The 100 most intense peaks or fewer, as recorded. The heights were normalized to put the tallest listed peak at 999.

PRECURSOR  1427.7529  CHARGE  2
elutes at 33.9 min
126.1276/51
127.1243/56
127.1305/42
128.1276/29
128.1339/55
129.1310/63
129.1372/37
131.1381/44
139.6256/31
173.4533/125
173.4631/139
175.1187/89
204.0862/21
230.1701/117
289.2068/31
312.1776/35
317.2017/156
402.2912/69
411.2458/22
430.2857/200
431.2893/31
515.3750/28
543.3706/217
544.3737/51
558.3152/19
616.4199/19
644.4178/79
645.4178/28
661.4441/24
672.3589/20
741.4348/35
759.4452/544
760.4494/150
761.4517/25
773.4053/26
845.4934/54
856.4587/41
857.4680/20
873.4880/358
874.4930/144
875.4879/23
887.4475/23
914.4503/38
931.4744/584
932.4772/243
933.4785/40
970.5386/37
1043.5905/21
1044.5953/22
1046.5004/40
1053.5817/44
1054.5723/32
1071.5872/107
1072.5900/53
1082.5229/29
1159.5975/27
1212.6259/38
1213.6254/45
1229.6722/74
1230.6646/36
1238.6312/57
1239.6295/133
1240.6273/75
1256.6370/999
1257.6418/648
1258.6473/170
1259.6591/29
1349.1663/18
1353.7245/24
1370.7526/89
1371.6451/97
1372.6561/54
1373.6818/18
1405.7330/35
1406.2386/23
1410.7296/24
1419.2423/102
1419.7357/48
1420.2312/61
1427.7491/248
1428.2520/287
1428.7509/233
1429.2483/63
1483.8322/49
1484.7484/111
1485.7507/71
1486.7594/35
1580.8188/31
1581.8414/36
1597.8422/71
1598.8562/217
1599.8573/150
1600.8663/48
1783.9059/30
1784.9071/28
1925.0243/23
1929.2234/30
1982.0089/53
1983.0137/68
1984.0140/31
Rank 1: [TMT6plex]-SILTDNPTWIIDPIDGTTNFVHR
Match confidence: 99%
PTMs: a TMT 6/10/11-plex tag on the N-terminus; Calculated monoisotopic mass: 2853.4864 Da; Cleavages seen: 20 of 22; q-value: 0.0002; Organism: Homo sapiens; Neutral mass: 2853.491 Da
Fragment annotation:
- 1256.6370: y(11)
- 1257.6418: y(11) M+1
- 931.4744: y(8)
- 759.4452: b(5)
- 873.4880: b(6)
- 1428.2520: precursor++ M+1
- 1427.7491: precursor++
- 932.4772: y(8) M+1
- 1428.7509: precursor++ M+2
- 1598.8562: b(12)
- 543.3706: b(3)
- 430.2857: b(2)
- 1258.6473: y(11) M+2
- 317.2017: b(1)
- 760.4494: b(5) M+1
- 1599.8573: b(12) M+1
- 874.4930: b(6) M+1
- 230.1701: whole tag
- 1484.7484: y(13)
- 1071.5872: b(8)
- 1419.2423: precursor-NH3++
- 1370.7526: b(10)
- 175.1187: y(1)
- 644.4178: b(4)
- 1597.8422: y(14)
- 1485.7507: y(13) M+1
- 402.2912: a(2)
- 1983.0137: y(17) M+1
- 1429.2483: precursor++ M+3
- 129.1310: reporter
- 1420.2312: precursor-NH3++ M+2
- 1238.6312: y(11)-H2O
- 127.1243: reporter
- 128.1339: reporter
- 845.4934: a(6)
- 1982.0089: y(17)
- 1072.5900: b(8) M+1
- 126.1276: reporter
- 544.3737: b(3) M+1
- 1483.8322: b(11)
- 1600.8663: b(12) M+2
- 1419.7357: precursor-NH3++ M+1
- 1053.5817: b(8)-H2O
- 131.1381: reporter
- 127.1305: reporter
- 856.4587: b(6)-NH3
- 1046.5004: y(9)
- 933.4785: y(8) M+2
- 914.4503: y(8)-NH3
- 970.5386: b(7)
- 129.1372: reporter
- 1581.8414: b(12)-NH3
- 312.1776: y(2)
- 1486.7594: y(13) M+2
- 741.4348: b(5)-H2O
- 431.2893: b(2) M+1
- 1984.0140: y(17) M+2
- 289.2068: a(1)
- 1580.8188: y(14)-NH3
- 1783.9059: y(15)
- 1259.6591: y(11) M+3
- 128.1276: reporter
- 645.4178: b(4) M+1
- 515.3750: a(3)
- 1784.9071: y(15) M+1
- 773.4053: y(6)
- 761.4517: b(5) M+2
- 1353.7245: b(10)-NH3
- 1044.5953: a(8) M+1
- 411.2458: y(3)
- 1043.5905: a(8)
- 672.3589: y(5)
- 857.4680: b(6)-NH3 M+1
- 558.3152: y(4)
- 616.4199: a(4)

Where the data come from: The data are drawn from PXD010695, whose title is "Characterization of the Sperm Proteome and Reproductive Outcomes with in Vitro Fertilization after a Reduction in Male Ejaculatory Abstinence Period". Organism of origin: Homo sapiens. Proteolysis was carried out with trypsin. For these measurements the instrument was Orbitrap Fusion and fragmentation was done by HCD.